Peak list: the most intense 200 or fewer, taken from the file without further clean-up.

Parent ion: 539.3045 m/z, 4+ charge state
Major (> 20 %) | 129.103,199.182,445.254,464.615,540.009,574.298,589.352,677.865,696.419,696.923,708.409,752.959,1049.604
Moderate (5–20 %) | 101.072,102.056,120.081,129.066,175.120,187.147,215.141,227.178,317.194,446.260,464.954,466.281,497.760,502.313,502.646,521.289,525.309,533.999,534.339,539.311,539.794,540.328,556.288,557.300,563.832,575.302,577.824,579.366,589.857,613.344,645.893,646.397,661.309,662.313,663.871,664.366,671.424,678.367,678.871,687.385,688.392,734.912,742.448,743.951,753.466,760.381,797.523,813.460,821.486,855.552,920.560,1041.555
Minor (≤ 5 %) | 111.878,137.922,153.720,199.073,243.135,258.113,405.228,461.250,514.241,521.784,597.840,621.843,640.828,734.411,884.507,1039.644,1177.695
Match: GAEEKVKALDIAEILEQARA (confidence 0.99)
PTMs: none | Formula: C93H160N26O32 | Precursor error: +9.1 ppm | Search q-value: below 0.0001 | Taxon: Acididesulfobacillus acetoxydans | Residues the ladder does not order: G1-A2, K5-A8, L9-D10, A18-A20
Peak labels: {"317.194": "y3", "445.254": "y4", "574.298": "y5", "687.385": "y6", "884.507": "y16++", "129.066": "b2", "258.113": "b3", "813.460": "b8", "1041.555": "b10", "521.289": "b10++", "577.824": "b11++", "613.344": "b12++", "677.865": "b13++", "734.411": "b14++", "556.288": "y5-H2O", "101.072": "a2", "102.056": "immonium E", "446.260": "y4 13C", "575.302": "y5 13C", "678.367": "b13++ 13C", "678.871": "b13++ 13C2", "688.392": "y6 13C", "734.912": "b14++ 13C"}
Probably mixed in: ILTLKEVIELYKR/3 at m/z 540.01, with y1 175.120, b2 227.178, y3 466.281, y4 579.366, y5 708.409, b7 797.523, y6 821.486, y7 920.560, b9 1039.644, y8 1049.604, y9 1177.695

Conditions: This sample is of Acididesulfobacillus acetoxydans origin. Sample details: strain: DSM 29876; material: cells; medium: anoxic basal medium with glycerol and yeast extract; time: mid-exponential phase; treatment: sulfate as electron acceptor (20 mM sulfate). Proteolysis was carried out with trypsin. Spectra were recorded on Orbitrap Exploris 480 using HCD fragmentation.